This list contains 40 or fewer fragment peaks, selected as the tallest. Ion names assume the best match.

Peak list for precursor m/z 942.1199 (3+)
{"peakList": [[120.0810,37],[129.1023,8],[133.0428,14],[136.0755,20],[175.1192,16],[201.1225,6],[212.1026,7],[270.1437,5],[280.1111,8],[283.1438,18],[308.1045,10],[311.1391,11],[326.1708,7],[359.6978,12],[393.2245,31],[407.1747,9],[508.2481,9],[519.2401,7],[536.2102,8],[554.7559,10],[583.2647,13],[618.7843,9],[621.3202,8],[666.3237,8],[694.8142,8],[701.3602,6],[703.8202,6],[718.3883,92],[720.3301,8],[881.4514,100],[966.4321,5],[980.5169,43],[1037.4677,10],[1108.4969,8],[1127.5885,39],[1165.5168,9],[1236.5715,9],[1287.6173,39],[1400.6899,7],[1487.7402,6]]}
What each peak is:
y1 175.1192
y3 393.2245
y4 508.2481
y6 718.3883
y6^2 359.6978
y7 881.4514
y8 980.5169
y9 1127.5885
y10 1287.6173
y12 1487.7402
b2 311.1391
b6 666.3237
b10 966.4321
b11 1037.4677
b12 1108.4969
b13 1165.5168
b14 1236.5715
y6-17 701.3602
b5-17 536.2102
b7-17 720.3301
a2 283.1438
internal SL 201.1225
internal C[Carbamidomethyl]F-28 280.1111
internal C[Carbamidomethyl]F 308.1045
internal PLD 326.1708
internal C[Carbamidomethyl]FV 407.1747
imm. F 120.0810
imm. C(cam) 133.0428
imm. Y 136.0755
Putative IDs:
  YFAGNLAS[Formyl]GGAAGATSLC[Carbamidomethyl]FVYPLDFAR	85%
PTMs: formylation on S8 and carbamidomethylation on C18
Precursor error: +1.8 ppm
Intensity explained: 87%
Bond coverage: 16 of 26
Observed mass: 2823.338 Da
Residues whose order the peaks leave open: Y1-F2, A3-L6, A7-G10, S16-L17, P22-L23, F25-A26

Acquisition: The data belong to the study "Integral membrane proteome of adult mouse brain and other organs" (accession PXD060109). Sample organism: Mus musculus. Conditions of this sample: genotype: wild type; material: forebrain; extract: integral membrane fraction (carbonate-extracted); time: adult. Proteolysis was carried out with trypsin.